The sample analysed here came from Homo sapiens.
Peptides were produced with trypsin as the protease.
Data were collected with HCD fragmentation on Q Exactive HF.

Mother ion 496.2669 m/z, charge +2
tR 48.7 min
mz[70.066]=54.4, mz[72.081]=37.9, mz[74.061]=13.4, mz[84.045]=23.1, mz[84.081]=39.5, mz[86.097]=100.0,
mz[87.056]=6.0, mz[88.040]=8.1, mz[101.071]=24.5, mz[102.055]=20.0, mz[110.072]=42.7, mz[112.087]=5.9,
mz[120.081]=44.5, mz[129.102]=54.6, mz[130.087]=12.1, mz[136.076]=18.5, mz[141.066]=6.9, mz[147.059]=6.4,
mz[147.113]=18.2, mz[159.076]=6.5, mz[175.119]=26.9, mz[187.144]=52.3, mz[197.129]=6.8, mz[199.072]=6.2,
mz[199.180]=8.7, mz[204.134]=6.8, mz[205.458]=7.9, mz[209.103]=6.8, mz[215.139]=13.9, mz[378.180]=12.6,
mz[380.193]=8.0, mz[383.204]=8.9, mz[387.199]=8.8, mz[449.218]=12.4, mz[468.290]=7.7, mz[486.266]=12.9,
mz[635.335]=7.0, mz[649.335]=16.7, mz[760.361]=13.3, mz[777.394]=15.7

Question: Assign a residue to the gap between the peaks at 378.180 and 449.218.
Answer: Here the gap is 71.038, a match for alanine (A) with its residue mass of 71.037.

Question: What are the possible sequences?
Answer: TLQSLAC(pam)GK
Chance of being right: 0.90
Not ruled out: none

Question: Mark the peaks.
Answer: 86.097 = imm. L/I, 129.102 = y1-H2O+, 187.144 = a2+, 84.081 = imm. K-NH3, 101.071 = imm. Q, 84.045 = imm. Q-NH3, 147.113 = y1+, 649.335 = y6+, 777.394 = y7+, 215.139 = b2+, 74.061 = a1+, 760.361 = y7-NH3+, 378.180 = y3+, 449.218 = y4+, 130.087 = y1-NH3+, 380.193 = y7-H2O++, 197.129 = b2-H2O+, 204.134 = y2+